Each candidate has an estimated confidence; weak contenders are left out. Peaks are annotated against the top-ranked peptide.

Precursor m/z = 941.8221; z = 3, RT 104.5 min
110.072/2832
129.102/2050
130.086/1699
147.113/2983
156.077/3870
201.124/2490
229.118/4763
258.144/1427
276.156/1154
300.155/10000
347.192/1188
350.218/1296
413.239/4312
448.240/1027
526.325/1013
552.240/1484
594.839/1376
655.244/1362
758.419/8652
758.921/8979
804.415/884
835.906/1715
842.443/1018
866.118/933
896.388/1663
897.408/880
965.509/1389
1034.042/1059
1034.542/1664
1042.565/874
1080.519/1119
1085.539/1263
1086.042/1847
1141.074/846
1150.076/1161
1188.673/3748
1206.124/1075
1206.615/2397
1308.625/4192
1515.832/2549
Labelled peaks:
H immonium 110.072
y1-H2O 129.102
y1-NH3 130.086
y1 147.113
a2 201.124
b2 229.118
y2-H2O 258.144
y2 276.156
b3 300.155
y3 347.192
b4 413.239
y4 448.240
b5 526.325
y11++ 594.839
y14++ 758.419
y14++ isotope 758.921
y18++ 965.509
y19++ 1034.042
y19++ isotope 1034.542
b10 1080.519
y20++ 1085.539
y20++ isotope 1086.042
y11 1188.673
y22++ 1206.124
y22++ isotope 1206.615
b12 1308.625
y14 1515.832
Top hit: DLAILQCHGELDPMVPVRFGALTAEK [high, 99%]
Mass error: -0.5 ppm
Explained intensity: 81%
Backbone bonds with an ion: 14 of 25
Protein match: Acyl-protein thioesterase 2 (Lypla2, Q9WTL7)
Location: 165-190
Organism: Mus musculus
Precursor neutral mass: 2822.444 Da
Residues the ladder does not order: D1-L2, G9-E10, L11-D12, P13-V15, P16-L22

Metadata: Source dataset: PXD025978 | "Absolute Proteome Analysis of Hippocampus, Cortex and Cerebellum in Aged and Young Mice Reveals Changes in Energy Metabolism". Sample organism: Mus musculus. Sample conditions: strain: C57BL/10J; extract: SDS lysate, MED FASP LysC and trypsin digest. Cleaved with trypsin. The peptide ions were fragmented by HCD; the mass spectrometer was Q Exactive HF.